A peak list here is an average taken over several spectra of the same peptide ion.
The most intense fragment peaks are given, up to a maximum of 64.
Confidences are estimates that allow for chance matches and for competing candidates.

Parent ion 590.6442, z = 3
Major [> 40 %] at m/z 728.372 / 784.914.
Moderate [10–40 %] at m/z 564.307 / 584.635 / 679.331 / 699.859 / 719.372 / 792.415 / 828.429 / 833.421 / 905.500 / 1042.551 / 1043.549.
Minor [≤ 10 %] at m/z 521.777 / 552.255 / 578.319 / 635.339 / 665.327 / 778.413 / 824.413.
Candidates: {"NSIGENLHLIDFELR": "high, 99%"}
Mods: none
Calculated mass: 1768.9108 Da
Share of listed intensity explained: 64%
Backbone bonds with an ion: 10 of 14
Source protein: Phytochrome A (PHYA1, P19862)
Residues: 1046-1060
Taxon: Zea mays
Order not shown by the fragments: I3-G4, F12-R15
Interpreted peaks:
mz,ion
521.777,y8²⁺
564.307,y4
578.319,y9²⁺
584.635,precursor-H2O³⁺
635.339,y10²⁺
679.331,y5
699.859,y11²⁺
719.372,y12-H2O²⁺
784.914,y13²⁺
792.415,y6
828.429,y14²⁺
905.500,y7
1042.551,y8
1043.549,y8 13C

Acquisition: The sample material stems from Zea mays. The fragments were produced by CID.